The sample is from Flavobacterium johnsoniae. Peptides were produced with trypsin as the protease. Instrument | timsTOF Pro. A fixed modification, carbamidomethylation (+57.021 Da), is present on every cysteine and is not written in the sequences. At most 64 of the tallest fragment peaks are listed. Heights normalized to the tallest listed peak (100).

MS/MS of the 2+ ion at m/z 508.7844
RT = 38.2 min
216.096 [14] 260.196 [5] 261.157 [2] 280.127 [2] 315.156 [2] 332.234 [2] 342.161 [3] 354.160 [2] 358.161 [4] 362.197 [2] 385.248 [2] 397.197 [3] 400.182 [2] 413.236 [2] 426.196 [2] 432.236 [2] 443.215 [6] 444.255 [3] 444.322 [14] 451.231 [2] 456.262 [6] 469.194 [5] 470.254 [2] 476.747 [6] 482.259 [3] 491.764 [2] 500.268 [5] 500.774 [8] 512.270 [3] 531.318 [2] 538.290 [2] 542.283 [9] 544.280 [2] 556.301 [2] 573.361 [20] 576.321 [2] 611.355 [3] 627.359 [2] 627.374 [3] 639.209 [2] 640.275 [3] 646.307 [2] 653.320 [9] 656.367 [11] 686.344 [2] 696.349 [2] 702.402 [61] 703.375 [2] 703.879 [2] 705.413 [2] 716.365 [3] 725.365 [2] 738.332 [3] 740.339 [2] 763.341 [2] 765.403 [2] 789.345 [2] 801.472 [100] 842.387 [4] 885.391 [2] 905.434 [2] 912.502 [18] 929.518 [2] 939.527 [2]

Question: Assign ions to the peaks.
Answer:
801.472	y7
702.402	y6
573.361	y5
912.502	y8-NH3
216.096	b2
444.322	y4
456.262	y8-H2O++
443.215	int. EELA
500.268	prec-NH3++
260.196	y2
358.161	int. VEE
686.344	b6
929.518	y8
740.339	b7-NH3
426.196	b4-H2O

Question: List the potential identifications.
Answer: SQVEELALK
ID confidence: 99%

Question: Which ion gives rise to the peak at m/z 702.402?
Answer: The peak at m/z 702.402 is the ion y6, which here means the last 6 residues (EELALK), charge 1+.

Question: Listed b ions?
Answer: b2 and b6.